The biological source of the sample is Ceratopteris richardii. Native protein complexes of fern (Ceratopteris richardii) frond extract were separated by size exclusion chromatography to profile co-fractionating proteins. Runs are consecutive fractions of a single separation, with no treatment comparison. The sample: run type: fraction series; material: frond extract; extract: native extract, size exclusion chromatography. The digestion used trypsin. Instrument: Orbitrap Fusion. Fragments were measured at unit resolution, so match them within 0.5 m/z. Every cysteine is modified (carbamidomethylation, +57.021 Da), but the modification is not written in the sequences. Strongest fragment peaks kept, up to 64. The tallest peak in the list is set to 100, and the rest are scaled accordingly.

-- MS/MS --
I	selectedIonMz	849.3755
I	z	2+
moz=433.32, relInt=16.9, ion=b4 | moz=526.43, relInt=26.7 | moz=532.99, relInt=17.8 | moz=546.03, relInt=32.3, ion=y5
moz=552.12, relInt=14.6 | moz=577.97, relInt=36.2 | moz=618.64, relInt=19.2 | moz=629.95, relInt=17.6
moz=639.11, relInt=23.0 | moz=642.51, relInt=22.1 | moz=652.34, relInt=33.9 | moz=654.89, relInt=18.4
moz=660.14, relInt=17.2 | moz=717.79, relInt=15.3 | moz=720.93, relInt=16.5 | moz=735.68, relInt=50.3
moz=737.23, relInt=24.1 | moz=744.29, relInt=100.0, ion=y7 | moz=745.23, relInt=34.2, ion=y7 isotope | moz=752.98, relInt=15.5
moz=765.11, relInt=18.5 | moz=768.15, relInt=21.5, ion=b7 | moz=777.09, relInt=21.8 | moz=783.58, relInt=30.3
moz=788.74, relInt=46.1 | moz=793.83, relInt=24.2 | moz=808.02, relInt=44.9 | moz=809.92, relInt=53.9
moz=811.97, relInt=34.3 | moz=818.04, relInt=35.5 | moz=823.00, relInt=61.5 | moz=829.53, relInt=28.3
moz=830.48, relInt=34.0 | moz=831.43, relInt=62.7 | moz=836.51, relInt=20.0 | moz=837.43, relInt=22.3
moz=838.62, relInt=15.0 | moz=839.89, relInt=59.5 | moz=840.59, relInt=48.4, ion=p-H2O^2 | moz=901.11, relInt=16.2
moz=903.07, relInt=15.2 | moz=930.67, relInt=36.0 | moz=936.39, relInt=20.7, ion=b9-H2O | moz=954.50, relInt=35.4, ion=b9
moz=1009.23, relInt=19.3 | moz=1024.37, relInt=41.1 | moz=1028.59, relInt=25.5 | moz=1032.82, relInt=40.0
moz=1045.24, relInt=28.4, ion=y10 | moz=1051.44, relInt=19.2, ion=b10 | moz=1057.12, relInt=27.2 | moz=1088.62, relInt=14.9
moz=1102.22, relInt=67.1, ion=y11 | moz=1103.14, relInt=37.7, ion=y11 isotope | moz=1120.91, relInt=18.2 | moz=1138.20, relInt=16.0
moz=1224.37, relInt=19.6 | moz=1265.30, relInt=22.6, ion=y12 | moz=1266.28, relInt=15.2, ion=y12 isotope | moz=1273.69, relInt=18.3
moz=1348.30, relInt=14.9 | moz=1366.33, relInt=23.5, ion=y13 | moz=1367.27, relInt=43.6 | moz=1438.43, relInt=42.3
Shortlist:
1) M[+15.9949]LATYGDGEPTDNAAR	99%
PTMs: oxidation on M1 | Monoisotopic mass: 1696.7363 Da | Precursor mass error: +0.1 ppm | Intensity explained: 27% | Order taken from the database: M1-A3, G8-E9, D12-R16